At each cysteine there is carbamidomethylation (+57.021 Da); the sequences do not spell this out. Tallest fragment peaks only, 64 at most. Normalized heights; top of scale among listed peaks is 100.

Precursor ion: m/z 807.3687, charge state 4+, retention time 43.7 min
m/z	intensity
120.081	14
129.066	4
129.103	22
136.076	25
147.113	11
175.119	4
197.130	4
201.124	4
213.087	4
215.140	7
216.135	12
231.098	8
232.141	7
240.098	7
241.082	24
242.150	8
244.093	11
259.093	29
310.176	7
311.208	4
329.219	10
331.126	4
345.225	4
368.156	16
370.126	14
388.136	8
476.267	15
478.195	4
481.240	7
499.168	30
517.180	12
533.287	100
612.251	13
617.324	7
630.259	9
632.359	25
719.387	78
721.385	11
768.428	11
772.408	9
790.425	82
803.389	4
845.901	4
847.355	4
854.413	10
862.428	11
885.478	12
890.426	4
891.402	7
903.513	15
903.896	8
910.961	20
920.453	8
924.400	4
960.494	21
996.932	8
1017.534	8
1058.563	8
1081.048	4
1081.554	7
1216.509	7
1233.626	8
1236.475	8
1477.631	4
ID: EEEEISELQEDDRDQFSDQLASVGMLGR with an M+1 precursor
Confidence in the match: highly likely
Mods: none
Elemental formula: C132H209N37O55S
Monoisotopic mass: 3224.4415 Da
Source protein: Exportin-4 (XPO4, Q9C0E2)
Position in protein: 459-486
Stretches of unproven order: S6-F16, S17-Q19
Peak identities:
120.081,imm. F
175.119,y_1
201.124,int. IS
231.098,a_2
232.141,y_2
241.082,b_2-H2O
242.150,int. LQ
244.093,int. DQ
259.093,b_2
331.126,int. SDQ
345.225,y_3
370.126,b_3-H2O
388.136,b_3
476.267,y_4
478.195,int. DQFS
499.168,b_4-H2O
517.180,b_4
533.287,y_5
612.251,b_5-H2O
617.324,y_12^2
630.259,b_5
632.359,y_6
719.387,y_7
772.408,y_8-H2O
790.425,y_8
803.389,y_15-H2O^2
903.513,y_9
1233.626,y_12

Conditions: In terms of species, the sample is from Homo sapiens. Proteolysis was carried out with trypsin. The method of fragmentation was HCD.